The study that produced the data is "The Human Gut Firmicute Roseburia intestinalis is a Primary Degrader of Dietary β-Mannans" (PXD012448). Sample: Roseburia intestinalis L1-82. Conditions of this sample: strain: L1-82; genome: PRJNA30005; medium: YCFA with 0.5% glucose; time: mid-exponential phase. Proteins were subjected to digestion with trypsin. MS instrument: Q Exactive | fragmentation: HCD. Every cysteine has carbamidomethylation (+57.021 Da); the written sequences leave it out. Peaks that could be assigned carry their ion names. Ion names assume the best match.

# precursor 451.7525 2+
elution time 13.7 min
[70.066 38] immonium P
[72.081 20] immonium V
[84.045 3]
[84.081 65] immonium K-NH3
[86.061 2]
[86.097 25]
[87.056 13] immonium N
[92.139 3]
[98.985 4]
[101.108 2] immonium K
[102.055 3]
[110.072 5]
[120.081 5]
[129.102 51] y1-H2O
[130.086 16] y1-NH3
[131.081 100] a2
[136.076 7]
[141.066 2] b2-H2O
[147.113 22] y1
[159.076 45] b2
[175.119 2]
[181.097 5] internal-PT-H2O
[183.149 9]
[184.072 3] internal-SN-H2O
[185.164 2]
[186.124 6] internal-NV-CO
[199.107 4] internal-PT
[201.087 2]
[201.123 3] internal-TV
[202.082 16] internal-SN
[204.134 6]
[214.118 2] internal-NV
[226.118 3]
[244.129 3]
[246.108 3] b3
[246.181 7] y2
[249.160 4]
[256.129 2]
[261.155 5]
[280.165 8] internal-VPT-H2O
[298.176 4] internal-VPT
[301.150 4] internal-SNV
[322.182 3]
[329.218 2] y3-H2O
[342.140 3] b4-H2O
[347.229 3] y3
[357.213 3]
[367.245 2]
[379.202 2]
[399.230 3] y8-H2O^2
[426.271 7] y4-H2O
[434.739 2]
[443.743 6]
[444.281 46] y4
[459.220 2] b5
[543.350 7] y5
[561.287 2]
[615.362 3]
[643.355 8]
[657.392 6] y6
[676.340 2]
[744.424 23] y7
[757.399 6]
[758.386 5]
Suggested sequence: SASNVPTVK
Match probability: 0.99
PTMs: none
Formula: C38H67N11O14
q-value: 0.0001
Residues whose order the peaks leave open: S1-A2